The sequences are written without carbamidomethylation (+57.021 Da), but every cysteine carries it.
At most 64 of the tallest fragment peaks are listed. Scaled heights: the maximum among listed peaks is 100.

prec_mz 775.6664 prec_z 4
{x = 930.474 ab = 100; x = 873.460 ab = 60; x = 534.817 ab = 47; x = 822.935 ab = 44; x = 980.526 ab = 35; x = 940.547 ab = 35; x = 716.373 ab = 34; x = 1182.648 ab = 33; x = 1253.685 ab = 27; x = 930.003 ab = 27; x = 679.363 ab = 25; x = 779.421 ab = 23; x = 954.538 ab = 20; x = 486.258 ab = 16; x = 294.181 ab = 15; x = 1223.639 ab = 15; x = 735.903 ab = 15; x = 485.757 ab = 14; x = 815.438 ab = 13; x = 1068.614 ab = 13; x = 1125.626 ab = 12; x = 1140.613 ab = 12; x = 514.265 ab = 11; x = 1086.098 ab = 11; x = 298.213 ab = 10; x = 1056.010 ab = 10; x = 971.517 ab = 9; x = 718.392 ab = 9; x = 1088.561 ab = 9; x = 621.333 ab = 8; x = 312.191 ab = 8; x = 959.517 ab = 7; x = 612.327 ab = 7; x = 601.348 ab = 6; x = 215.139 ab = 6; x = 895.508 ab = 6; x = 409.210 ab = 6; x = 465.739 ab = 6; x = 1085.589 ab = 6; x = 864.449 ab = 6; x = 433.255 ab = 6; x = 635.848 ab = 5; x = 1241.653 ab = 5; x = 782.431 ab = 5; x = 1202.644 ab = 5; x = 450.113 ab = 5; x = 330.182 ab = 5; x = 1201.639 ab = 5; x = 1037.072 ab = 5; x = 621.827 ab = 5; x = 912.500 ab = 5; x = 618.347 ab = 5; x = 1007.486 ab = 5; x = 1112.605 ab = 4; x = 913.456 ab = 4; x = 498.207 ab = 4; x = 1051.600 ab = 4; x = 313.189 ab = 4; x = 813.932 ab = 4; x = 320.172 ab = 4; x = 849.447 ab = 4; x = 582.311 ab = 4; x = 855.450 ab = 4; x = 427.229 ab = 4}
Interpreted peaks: 215.139 = internal LT, 294.181 = internal PLT-H2O, 312.191 = internal PLT, 320.172 = b(2), 433.255 = b(3), 465.739 = b(8)++, 514.265 = b(9)++, 534.817 = y(10)++, 582.311 = y(5)-NH3, 601.348 = b(5), 612.327 = b(11)-H2O++, 621.333 = b(11)++, 635.848 = y(12)++, 679.363 = y(13)++, 716.373 = b(6), 735.903 = y(14)++, 779.421 = y(15)++, 782.431 = y(7)-NH3, 813.932 = y(16)-H2O++, 815.438 = b(7), 822.935 = y(16)++, 864.449 = y(17)-H2O++, 873.460 = y(17)++, 895.508 = y(8)-NH3, 930.003 = y(18)++, 930.474 = b(8), 971.517 = y(19)-H2O++, 980.526 = y(19)++, 1037.072 = y(20)++, 1051.600 = y(10)-NH3, 1068.614 = y(10), 1085.589 = y(21)++, 1086.098 = y(21)++ 13C, 1112.605 = a(10), 1140.613 = b(10), 1201.639 = b(23)++, 1223.639 = b(11)-H2O, 1241.653 = b(11)
Best candidate: YRIPADVDPLTITSSLSSDGVLTVNGPRR [99%]
Modified residues: none
Formula: C134H223N39O45
Calculated mass: 3098.6360 Da
Error: +0.2 ppm
Backbone bonds with an ion: 17 of 28
Probably mixed in: ALIAGGGAPEIELALR, charge 2, m/z 775.95; its peaks: 298.213 = b(3), 940.547 = y(8), 1125.626 = y(11), 1182.648 = y(12), 1253.685 = y(13)

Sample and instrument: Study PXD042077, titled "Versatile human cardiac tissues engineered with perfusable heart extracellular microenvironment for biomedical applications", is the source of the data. Biological source: Sus scrofa domesticus. Sample conditions: material: decellularized heart extracellular matrix hydrogel. The peptides come from proteins digested with trypsin. Fragmentation by HCD; spectra measured on Q Exactive HF.